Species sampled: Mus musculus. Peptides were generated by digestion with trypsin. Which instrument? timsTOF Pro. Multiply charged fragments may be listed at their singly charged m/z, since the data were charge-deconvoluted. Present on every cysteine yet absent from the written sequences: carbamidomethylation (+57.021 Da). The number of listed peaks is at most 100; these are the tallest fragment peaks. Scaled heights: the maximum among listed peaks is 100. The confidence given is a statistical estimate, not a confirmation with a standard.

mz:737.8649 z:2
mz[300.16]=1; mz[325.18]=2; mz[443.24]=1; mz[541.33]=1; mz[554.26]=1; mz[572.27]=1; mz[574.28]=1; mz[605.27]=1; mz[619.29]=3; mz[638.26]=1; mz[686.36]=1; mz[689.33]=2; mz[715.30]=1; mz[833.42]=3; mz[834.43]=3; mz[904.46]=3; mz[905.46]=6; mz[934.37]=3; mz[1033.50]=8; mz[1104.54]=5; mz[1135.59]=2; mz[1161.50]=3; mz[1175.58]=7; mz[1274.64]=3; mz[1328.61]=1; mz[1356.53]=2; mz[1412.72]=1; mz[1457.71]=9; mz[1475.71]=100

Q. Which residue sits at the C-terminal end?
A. K, lysine.

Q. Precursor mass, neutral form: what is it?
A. It comes to 1473.715 Da, via (m/z − 1.00728) × 2.

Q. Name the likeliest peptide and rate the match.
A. EAVAAEAK(+86.04)DDELK (confidence 90%)

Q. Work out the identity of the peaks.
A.
- y8, 1033.50
- y10, 1175.58
- y9, 1104.54
- y7, 904.46
- y5, 619.29
- y6 M+1, 834.43
- y6, 833.42
- y11, 1274.64
- b3, 300.16
- b12, 1328.61